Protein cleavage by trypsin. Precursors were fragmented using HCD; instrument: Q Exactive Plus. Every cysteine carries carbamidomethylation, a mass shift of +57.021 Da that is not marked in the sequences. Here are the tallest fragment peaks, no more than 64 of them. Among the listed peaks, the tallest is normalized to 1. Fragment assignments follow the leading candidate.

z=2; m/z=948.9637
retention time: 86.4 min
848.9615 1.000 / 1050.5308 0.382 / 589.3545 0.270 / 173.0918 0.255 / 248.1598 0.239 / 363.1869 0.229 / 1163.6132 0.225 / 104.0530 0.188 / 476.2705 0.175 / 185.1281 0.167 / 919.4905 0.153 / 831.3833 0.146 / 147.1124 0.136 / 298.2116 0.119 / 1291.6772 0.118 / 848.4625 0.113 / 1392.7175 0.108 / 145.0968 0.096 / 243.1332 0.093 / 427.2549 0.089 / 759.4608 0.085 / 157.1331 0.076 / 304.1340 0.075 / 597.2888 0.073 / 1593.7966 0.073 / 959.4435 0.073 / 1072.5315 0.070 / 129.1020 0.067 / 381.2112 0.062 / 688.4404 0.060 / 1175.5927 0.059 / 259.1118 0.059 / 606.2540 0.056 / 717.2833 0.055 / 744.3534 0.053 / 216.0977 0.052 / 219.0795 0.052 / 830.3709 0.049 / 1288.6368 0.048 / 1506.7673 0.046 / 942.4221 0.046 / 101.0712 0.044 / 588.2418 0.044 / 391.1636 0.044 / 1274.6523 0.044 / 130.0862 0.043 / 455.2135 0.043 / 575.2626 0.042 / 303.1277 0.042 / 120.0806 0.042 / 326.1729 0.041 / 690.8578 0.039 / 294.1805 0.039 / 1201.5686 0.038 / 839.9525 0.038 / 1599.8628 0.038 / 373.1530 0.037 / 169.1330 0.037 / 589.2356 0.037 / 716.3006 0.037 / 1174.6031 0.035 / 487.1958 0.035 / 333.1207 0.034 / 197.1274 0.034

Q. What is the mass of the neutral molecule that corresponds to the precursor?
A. The m/z less the proton mass (1.00728), all multiplied by 2, is 1895.913 Da.

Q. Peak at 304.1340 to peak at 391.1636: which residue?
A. Spacing 87.0296 -> serine (S), residue mass 87.0320.

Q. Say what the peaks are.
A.
ion	m/z
y1	147.1124
y2	248.1598
y3	363.1869
y4	476.2705
y5	589.3545
y7	759.4608
y8	919.4905
y9	1050.5308
y10	1163.6132
y11	1291.6772
y12	1392.7175
y13	1506.7673
y14	1593.7966
b2	173.0918
b3	304.1340
b4	391.1636
b6	606.2540
y1-H2O	129.1020
y1-NH3	130.0862
y11-NH3	1274.6523
b4-H2O	373.1530
b5-H2O	487.1958
b6-H2O	588.2418
b7-H2O	716.3006
b7-NH3	717.2833
b8-NH3	830.3709
a2	145.0968
int. NT	216.0977
int. MS	219.0795
int. SNT	303.1277
int. MSN	333.1207
immonium Q	101.0712
immonium M	104.0530

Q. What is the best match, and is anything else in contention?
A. TAMSNTQIMCAVLLDTK (confidence 99%)

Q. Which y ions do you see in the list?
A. y1, y2, y3, y4, y5, y7, y8, y9, y10, y11, y12, y13 and y14.

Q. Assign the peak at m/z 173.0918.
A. You are looking at b2 at m/z 173.0918, which corresponds to the first 2 residues (TA), charge 1+.

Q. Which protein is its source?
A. Pyruvate kinase (AXG93_4080s1050, A0A176VWU9), residues 200 to 216.

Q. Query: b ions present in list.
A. b2, b3, b4 and b6.